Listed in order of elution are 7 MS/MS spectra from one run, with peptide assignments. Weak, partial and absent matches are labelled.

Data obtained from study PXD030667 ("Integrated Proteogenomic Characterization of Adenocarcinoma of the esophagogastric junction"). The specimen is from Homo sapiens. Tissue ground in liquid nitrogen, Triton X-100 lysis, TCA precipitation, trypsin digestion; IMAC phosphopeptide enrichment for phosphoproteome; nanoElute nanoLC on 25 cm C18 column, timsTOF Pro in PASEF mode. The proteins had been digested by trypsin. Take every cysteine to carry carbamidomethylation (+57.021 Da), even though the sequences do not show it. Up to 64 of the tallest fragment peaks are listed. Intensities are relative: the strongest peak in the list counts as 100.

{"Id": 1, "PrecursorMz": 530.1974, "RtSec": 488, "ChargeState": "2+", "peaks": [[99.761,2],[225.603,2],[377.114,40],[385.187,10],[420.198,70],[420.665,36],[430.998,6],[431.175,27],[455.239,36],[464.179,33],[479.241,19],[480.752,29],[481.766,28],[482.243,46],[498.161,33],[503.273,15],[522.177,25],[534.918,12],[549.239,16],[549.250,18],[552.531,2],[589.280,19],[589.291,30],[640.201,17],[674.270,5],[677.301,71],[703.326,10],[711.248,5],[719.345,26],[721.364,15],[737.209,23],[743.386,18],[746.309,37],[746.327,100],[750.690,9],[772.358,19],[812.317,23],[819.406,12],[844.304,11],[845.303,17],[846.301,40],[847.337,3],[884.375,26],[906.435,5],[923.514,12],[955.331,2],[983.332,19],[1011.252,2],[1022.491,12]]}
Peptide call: SQS(ph)QENMR
ID confidence: 0.98
Other possibilities: n/a
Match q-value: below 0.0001 | Observed mass: 1058.380 Da
Annotated peaks:
420.198 y3
549.250 y4
640.201 b5
677.301 y5
737.209 b6-NH3
746.327 y6-H3PO4
844.304 y6
955.331 y7-NH3

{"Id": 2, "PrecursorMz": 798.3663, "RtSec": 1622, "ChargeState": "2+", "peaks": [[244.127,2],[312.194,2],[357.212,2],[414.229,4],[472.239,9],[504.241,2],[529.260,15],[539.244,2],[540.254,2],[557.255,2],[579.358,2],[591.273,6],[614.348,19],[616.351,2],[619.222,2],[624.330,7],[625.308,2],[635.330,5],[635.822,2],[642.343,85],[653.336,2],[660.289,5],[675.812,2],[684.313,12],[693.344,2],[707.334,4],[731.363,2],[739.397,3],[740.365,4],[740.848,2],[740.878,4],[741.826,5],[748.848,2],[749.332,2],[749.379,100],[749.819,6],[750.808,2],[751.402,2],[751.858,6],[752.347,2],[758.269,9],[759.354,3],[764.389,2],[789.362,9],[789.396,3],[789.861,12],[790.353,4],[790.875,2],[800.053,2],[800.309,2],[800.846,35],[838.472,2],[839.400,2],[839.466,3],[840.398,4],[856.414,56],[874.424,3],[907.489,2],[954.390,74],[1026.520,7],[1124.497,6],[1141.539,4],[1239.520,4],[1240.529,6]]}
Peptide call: LDKDGIPVS(ph)SEAER
ID confidence: 0.95
Other possibilities: n/a
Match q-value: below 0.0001 | Observed mass: 1594.718 Da
Annotated peaks:
244.127 int. DK
357.212 b3
472.239 b4
504.241 y4
529.260 b5
591.273 y5
614.348 a6
624.330 b6-H2O
635.330 y12-H3PO4²⁺
642.343 b6
660.289 y6-H3PO4
684.313 y12²⁺
739.397 b7
741.826 y13²⁺
749.379 p-H3PO4²⁺
758.269 y6
759.354 y7-H3PO4
789.362 p-H2O²⁺
789.861 p-NH3²⁺
838.472 b8
856.414 y8-H3PO4
907.489 b9-H3PO4
954.390 y8
1026.520 y10-H3PO4
1124.497 y10
1141.539 y11-H3PO4
1239.520 y11
1240.529 y11+i

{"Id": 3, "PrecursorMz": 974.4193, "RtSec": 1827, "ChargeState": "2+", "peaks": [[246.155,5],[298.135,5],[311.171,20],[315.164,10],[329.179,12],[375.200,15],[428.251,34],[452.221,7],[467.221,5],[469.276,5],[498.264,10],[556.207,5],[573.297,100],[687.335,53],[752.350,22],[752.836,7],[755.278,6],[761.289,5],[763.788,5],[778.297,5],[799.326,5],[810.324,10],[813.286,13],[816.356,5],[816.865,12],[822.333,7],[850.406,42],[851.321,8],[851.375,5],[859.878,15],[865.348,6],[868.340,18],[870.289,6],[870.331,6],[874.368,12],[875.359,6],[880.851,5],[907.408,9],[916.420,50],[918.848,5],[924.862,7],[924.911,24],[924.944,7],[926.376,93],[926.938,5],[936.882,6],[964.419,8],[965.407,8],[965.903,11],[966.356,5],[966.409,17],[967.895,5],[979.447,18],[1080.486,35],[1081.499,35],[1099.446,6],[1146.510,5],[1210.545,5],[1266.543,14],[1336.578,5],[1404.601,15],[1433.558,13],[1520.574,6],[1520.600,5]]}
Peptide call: ISQVSS(ph)GETEYNPTEAR
ID confidence: 0.85
Other possibilities: ISQVS(ph)SGETEYNPTEAR, 0.10
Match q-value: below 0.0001 | Observed mass: 1946.824 Da
Annotated peaks (top candidate):
246.155 y2
311.171 b3-H2O
315.164 int. SQV
329.179 b3
375.200 y3
428.251 b4
498.264 b5-NH3
573.297 y5
687.335 y6
810.324 y14²⁺
850.406 y7
851.321 b8-NH3
865.348 y15-H2O²⁺
868.340 b8
874.368 y15²⁺
965.407 p-H2O²⁺
965.903 p-NH3²⁺
966.409 p-NH3²⁺+i
979.447 y8
1080.486 y9
1081.499 y9+i
1266.543 y11
1433.558 y12
1520.600 y13

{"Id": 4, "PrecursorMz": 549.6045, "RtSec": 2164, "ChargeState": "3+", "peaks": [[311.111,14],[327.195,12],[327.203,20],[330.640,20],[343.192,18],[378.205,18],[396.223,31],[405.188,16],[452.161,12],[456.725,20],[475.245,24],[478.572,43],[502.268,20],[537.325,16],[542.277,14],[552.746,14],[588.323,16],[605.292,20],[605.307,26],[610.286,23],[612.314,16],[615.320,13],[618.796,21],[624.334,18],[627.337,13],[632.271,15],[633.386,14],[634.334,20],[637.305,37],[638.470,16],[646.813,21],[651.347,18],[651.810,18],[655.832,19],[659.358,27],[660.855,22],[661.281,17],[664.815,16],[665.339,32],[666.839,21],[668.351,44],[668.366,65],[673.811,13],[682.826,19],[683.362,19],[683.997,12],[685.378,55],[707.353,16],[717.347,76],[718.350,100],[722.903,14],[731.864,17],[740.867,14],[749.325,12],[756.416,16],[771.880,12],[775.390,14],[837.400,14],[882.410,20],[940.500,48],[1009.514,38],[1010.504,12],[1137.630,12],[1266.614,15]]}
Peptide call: NVPTKS(ph)PSAPINWR
ID confidence: 0.90
Other possibilities: n/a
Observed mass: 1645.792 Da
Annotated peaks:
327.203 int. PTK
343.192 y5²⁺
396.223 int. APIN
475.245 y3
478.572 y12³⁺
588.323 y4
668.351 y5-NH3
668.366 y12-H3PO4²⁺
685.378 y5
717.347 y12²⁺
756.416 y6
940.500 y8
1009.514 y9-H3PO4

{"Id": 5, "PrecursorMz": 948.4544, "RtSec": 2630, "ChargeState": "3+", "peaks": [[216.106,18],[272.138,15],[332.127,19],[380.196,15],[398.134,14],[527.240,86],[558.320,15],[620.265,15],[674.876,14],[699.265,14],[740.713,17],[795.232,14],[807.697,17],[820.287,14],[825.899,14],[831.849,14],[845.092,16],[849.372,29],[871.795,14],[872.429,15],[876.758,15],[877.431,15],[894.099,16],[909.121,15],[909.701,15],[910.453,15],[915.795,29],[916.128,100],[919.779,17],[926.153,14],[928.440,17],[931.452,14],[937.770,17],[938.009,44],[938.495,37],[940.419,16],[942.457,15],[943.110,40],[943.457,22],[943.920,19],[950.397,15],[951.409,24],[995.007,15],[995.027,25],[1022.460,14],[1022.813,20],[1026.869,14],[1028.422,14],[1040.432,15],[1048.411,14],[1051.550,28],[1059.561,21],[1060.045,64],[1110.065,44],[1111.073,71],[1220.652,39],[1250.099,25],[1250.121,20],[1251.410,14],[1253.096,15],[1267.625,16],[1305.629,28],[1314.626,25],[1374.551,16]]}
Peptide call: S(ph)QESLTENPSETLKPATSISSISQTK
ID confidence: 0.55
Other possibilities: something unlisted, 0.45
Observed mass: 2842.341 Da
Annotated peaks:
527.240 b5-H3PO4
558.320 y5-H2O
915.795 p-H3PO4³⁺
938.009 y18²⁺
942.457 p-H2O³⁺
995.027 y19²⁺
1048.411 b9-H2O
1051.550 y10
1059.561 y20²⁺
1110.065 y21²⁺

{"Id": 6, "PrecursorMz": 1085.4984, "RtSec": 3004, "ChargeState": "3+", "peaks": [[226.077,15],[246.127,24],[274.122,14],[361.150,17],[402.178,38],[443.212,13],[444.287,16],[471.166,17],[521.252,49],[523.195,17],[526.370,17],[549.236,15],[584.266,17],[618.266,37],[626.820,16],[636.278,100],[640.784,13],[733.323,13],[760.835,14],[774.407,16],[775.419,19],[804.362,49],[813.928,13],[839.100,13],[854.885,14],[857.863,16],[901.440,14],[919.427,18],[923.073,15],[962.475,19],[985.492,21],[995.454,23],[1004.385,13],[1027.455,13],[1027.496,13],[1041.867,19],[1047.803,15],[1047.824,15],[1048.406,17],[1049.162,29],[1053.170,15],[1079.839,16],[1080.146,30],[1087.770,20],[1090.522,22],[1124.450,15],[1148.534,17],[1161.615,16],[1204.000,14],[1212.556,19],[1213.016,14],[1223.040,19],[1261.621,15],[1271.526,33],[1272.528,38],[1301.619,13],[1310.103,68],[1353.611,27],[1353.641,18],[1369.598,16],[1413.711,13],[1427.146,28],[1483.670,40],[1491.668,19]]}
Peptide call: LCQFSPVQELSEQTPETS(ph)PDKEEASIPK
ID confidence: 0.70
Other possibilities: LCQFSPVQELSEQTPETSPDKEEAS(ph)IPK, 0.10; LCQFSPVQELSEQTPET(ph)SPDKEEASIPK, 0.10
Observed mass: 3253.473 Da
Annotated peaks (top candidate):
246.127 a2
274.122 b2
402.178 b3
444.287 y4
523.195 int. CQFS
618.266 b5-H2O
636.278 b5
640.784 y11²⁺
733.323 b6
804.362 y14²⁺
854.885 y15²⁺
1047.803 y27³⁺
1079.839 p-NH3³⁺
1301.619 y23-NH3²⁺
1310.103 y23²⁺
1353.611 y24²⁺
1427.146 y25²⁺

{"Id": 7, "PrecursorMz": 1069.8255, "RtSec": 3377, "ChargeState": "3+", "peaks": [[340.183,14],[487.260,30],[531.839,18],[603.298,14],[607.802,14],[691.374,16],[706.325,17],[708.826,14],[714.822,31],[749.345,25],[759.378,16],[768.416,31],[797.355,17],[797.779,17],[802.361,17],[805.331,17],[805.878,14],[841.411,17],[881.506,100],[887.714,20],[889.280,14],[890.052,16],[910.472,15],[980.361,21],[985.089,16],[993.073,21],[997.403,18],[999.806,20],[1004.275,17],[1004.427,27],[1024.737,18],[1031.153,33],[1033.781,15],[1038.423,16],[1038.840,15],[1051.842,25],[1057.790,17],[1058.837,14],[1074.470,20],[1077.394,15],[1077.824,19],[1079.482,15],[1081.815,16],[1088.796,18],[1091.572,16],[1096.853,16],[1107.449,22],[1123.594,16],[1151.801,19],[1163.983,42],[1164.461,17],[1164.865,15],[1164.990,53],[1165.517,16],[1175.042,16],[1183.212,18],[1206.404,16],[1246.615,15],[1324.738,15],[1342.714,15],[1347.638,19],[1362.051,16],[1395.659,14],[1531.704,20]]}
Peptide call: VVLGDGVQLPPGDYSTT(ph)PGGTLFS(ph)TTPGGTR
ID confidence: 0.20
Other possibilities: VVLGDGVQLPPGDYSTT(ph)PGGTLFSTT(ph)PGGTR, 0.10; VVLGDGVQLPPGDYSTT(ph)PGGTLFST(ph)TPGGTR, 0.05; something unlisted, 0.65
Observed mass: 3206.455 Da
Annotated peaks (top candidate):
487.260 y5
706.325 y14-NH3²⁺
714.822 y14²⁺
768.416 b8
805.331 y15²⁺
881.506 b9
1038.423 y19²⁺
1163.983 y22²⁺